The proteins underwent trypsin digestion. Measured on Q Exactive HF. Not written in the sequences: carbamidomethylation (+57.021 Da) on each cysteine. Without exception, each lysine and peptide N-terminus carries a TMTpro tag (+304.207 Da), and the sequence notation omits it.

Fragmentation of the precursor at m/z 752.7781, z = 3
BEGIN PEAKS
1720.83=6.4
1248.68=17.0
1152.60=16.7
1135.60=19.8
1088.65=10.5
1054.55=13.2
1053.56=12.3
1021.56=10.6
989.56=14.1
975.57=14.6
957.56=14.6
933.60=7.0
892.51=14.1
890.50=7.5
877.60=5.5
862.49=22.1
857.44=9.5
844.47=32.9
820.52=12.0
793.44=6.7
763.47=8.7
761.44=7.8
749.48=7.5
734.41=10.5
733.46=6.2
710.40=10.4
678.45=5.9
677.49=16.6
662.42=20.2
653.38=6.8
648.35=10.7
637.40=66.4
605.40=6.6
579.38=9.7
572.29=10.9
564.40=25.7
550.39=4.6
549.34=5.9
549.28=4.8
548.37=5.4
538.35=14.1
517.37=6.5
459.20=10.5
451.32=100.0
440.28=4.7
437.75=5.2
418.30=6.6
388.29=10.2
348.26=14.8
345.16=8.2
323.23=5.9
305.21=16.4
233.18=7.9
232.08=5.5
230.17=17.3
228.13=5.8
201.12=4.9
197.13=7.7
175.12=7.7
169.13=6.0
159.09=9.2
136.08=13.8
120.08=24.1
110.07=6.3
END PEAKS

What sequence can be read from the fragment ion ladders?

The precursor has m/z 752.7781 and charge 3+, which gives a neutral mass of 2255.312 Da.

From the C-terminus, the y series, with water plus one proton (19.018) as its origin:
y1 451.32: +432.30 = K(+304.21)
y2 564.40: +113.08 = L/I
y3 677.49: +113.09 = L/I
y5 877.60: +200.11 = a gap (could be L/I + S, or T + V, in either order)
Remainder from the last y ion to MH+: 1378.72 = an open gap

b ions read from the N-terminal end; the starting point is a proton (1.007):
b2 549.34: +548.33 = a gap (could be F + P, or L/I + M, after taking off the terminal +304.21, in either order)
b3 662.42: +113.08 = L/I
b4 763.47: +101.05 = T
b5 892.51: +129.04 = E
b6 1021.56: +129.05 = E
b7 1135.60: +114.04 = N
b8 1248.68: +113.08 = L/I

Given the precursor mass, the b ion at 1248.68 and the y ion at 877.60 break bonds that are 131.05 apart: M

From these steps alone: <gap 548.33>LTEENLM<gap 200.11>LLK. L is written for L/I.

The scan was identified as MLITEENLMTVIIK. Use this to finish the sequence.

548.33 = [TMTpro]-ML (calculated 548.332)
200.11 = TV (calculated 200.116)
Whole peptide: calculated 2255.313 Da, measured 2255.312.

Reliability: 99%
Annotation: cleaved tag (305.21), y1 (451.32), b2 (549.34), y2 (564.40), b3 (662.42), y3 (677.49), b4 (763.47), y5 (877.60), b5 (892.51), b6 (1021.56), b7 (1135.60), b8 (1248.68)